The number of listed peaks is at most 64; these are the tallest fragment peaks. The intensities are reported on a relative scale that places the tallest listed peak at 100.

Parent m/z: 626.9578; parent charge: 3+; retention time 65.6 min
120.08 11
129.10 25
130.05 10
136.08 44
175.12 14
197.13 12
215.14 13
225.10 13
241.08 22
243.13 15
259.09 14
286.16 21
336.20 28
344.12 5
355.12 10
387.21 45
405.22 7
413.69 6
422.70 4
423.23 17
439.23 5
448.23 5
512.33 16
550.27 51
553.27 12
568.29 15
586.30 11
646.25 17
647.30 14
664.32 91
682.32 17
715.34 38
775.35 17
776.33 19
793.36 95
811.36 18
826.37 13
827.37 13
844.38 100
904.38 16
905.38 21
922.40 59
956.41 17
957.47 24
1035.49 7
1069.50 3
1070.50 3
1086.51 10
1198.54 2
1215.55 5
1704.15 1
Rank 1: EETHVFTIDADNFANR
Assignment confidence: 90%
Modified residues: none
Monoisotopic mass: 1877.8544 Da
Mass error: -1.5 ppm
Intensity explained: 29%
Taxon: Homo sapiens
Measured neutral mass: 1877.852 Da
Peak annotations:
120.08 11 imm. F
129.10 25 unassigned
130.05 10 unassigned
136.08 44 unassigned
175.12 14 y1
197.13 12 unassigned
215.14 13 unassigned
225.10 13 unassigned
241.08 22 b2-H2O
243.13 15 unassigned
259.09 14 b2
286.16 21 unassigned
336.20 28 unassigned
344.12 5 unassigned
355.12 10 unassigned
387.21 45 unassigned
405.22 7 unassigned
413.69 6 b7-H2O²⁺
422.70 4 b7²⁺
423.23 17 unassigned
439.23 5 unassigned
448.23 5 unassigned
512.33 16 unassigned
550.27 51 unassigned
553.27 12 unassigned
568.29 15 unassigned
586.30 11 unassigned
646.25 17 unassigned
647.30 14 unassigned
664.32 91 unassigned
682.32 17 unassigned
715.34 38 unassigned
775.35 17 unassigned
776.33 19 unassigned
793.36 95 unassigned
811.36 18 unassigned
826.37 13 b7-H2O
827.37 13 unassigned
844.38 100 b7
904.38 16 y8-H2O
905.38 21 y8-NH3
922.40 59 y8
956.41 17 unassigned
957.47 24 b8
1035.49 7 y9
1069.50 3 unassigned
1070.50 3 unassigned
1086.51 10 unassigned
1198.54 2 unassigned
1215.55 5 unassigned
1704.15 1 unassigned

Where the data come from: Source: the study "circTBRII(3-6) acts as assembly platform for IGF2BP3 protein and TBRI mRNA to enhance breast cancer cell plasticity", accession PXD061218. The sample material stems from Homo sapiens. Experimental condition: strain: MDA-MB-231; material: cell lysate; extract: RNA pull-down with biotinylated antisense probe, on-bead tryptic digest. Enzymatic digestion was performed using trypsin. Instrument used: Orbitrap Exploris 480. Fragmentation used: HCD.